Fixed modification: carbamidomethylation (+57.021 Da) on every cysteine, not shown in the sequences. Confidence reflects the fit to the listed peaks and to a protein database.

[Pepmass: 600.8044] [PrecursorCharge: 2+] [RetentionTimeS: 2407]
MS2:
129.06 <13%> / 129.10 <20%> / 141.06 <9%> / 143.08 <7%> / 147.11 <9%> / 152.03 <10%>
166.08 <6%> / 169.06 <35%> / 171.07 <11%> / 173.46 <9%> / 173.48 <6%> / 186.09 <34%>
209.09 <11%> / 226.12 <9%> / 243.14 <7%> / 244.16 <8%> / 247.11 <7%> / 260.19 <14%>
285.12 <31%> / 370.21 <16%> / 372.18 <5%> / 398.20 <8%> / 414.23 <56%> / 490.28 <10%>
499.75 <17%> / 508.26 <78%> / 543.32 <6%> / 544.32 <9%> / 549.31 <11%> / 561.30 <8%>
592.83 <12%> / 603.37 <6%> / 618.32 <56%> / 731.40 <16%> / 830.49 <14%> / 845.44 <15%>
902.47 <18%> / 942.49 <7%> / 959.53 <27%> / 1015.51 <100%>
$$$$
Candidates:
- GQP(+15.99)GNIGFP(+15.99)GPK (prob. 75%)
Precursor neutral mass: 1199.594 Da
Explained peaks:
  147.11 y1
  244.16 y2
  414.23 y4
  561.30 y5
  618.32 y6
  731.40 y7
  845.44 y8
  902.47 y9
  1015.51 y10
  508.26 y10++
  186.09 b2
  129.10 y1-H2O
  499.75 y10-NH3++
  169.06 b2-NH3
  143.08 int. P(+15.99)G-CO
  171.07 int. P(+15.99)G
  285.12 int. P(+15.99)GN
  398.20 int. P(+15.99)GNI

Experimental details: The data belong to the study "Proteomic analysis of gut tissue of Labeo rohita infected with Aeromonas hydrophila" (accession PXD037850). Taxonomy: Labeo rohita. Digested with trypsin. Run on Orbitrap Fusion, fragmented with HCD.